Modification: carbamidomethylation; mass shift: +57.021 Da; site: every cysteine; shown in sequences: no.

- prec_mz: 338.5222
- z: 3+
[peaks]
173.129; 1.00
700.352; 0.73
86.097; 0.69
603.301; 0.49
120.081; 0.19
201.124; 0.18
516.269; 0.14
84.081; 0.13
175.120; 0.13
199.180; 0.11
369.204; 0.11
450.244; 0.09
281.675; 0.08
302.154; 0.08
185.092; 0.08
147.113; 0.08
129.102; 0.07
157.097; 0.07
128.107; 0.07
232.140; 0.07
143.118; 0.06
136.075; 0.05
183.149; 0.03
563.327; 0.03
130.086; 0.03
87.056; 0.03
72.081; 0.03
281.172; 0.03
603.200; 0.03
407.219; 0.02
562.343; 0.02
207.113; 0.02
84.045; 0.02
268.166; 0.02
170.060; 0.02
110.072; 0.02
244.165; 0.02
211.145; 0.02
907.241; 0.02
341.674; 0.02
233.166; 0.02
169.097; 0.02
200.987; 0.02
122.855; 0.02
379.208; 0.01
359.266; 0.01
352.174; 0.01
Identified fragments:
86.097	imm. L/I
110.072	imm. H
120.081	imm. F
157.097	PS-CO internal
173.129	a(2)
175.120	y(1)
183.149	LP-CO internal
185.092	PS internal
201.124	b(2)
211.145	LP internal
232.140	y(2)
302.154	y(5)(2+)
341.674	y(6)-H2O(2+)
352.174	y(3)-NH3
369.204	y(3)
407.219	y(7)(2+)
516.269	y(4)
603.301	y(5)
700.352	y(6)
First choice: SILPSFHGR, very strong, 99%
Error: -0.6 ppm; Cleavages seen: 7 of 8; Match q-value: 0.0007; From protein: Actin-related protein 4 (BJF96_g4279, A0A2J8EEI2); Position in protein: 45-53; Organism: Verticillium dahliae; Residues the ladder does not order: S1-I2

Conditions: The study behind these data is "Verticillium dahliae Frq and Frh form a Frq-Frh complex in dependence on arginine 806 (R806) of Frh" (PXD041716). Source species: Verticillium dahliae JR2. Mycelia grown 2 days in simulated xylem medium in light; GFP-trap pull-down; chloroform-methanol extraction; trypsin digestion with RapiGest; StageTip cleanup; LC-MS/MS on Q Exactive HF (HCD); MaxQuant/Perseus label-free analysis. Experimental condition: strain: JR2; material: mycelium; medium: simulated xylem medium; time: 2 days; extract: GFP pull-down eluate. Digestion was done with trypsin. Data were collected on Q Exactive HF. Where isotope peaks gave a fragment's charge, it was converted to its singly charged m/z.